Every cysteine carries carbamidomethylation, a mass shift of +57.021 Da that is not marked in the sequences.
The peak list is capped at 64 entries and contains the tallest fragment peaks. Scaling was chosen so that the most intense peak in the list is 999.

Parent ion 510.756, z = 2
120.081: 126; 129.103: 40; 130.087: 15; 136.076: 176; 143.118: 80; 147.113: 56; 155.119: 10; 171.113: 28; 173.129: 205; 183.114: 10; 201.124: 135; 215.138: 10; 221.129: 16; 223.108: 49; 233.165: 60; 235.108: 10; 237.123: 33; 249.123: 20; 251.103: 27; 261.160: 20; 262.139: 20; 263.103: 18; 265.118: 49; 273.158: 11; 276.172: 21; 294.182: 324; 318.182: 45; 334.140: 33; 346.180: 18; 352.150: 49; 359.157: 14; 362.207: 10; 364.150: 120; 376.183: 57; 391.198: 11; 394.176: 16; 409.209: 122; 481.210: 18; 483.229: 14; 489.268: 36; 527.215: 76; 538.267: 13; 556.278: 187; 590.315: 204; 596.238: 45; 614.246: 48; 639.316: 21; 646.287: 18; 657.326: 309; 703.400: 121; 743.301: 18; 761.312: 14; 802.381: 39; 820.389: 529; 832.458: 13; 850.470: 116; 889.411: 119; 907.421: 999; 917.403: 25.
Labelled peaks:
147.113,y1 +K
294.182,y2 +F
409.209,y3 +D
556.278,y4 +F
657.326,y5 +T
820.389,y6 +Y
907.421,y7 +S
201.124,b2 +IS
129.103,y1-H2O
130.087,y1-NH3
276.172,y2-H2O
391.198,y3-H2O
538.267,y4-H2O
639.316,y5-H2O
802.381,y6-H2O
889.411,y7-H2O
183.114,b2-H2O
346.180,b3-H2O
173.129,a2
221.129,int. TF-CO
223.108,int. SY-CO
235.108,int. FD-CO
237.123,int. YT-CO
249.123,int. TF
251.103,int. SY
263.103,int. FD
265.118,int. YT
334.140,int. SYT-H2O
352.150,int. SYT
364.150,int. TFD
527.215,int. YTFD
120.081,imm(F)
136.076,imm(Y)
Peptide: ISYTFDFK [99%]
Chemical formula: C50H69N9O14
Calculated mass: 1019.4964 Da
Share of listed intensity explained: 79%
Cleavages seen: 7 of 7
Taxon: Trichoplusia ni

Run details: The study covers Spodoptera frugiperda and Trichoplusia ni. Sample conditions: strain: High Five; material: cells; extract: tryptic peptides, high pH reversed-phase prefractionated; method: MaxQuant Andromeda peak list, HCD FTMS. Protease for the digest: trypsin. Fragments with a clear isotope pattern were recalculated as singly charged ions.